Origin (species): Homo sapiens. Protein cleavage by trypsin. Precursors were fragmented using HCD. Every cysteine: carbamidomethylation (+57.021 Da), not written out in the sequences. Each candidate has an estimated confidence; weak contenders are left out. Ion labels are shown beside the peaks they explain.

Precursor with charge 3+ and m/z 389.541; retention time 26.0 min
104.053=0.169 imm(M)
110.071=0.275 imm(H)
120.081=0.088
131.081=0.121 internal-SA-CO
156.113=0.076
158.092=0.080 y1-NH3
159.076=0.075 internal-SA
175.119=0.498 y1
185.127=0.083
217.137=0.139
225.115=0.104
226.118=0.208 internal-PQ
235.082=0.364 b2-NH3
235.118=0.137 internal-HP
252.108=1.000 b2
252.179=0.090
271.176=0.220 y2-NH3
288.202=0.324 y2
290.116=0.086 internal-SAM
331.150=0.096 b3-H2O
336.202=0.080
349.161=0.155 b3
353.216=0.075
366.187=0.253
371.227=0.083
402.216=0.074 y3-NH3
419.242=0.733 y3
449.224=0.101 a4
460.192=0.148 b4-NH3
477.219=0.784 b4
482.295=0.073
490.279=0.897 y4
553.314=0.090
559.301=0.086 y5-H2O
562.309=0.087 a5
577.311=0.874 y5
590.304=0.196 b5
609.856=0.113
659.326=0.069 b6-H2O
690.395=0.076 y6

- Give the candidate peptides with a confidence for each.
  NHPQLSAMIR
Estimated confidence: 99%
Next best: none close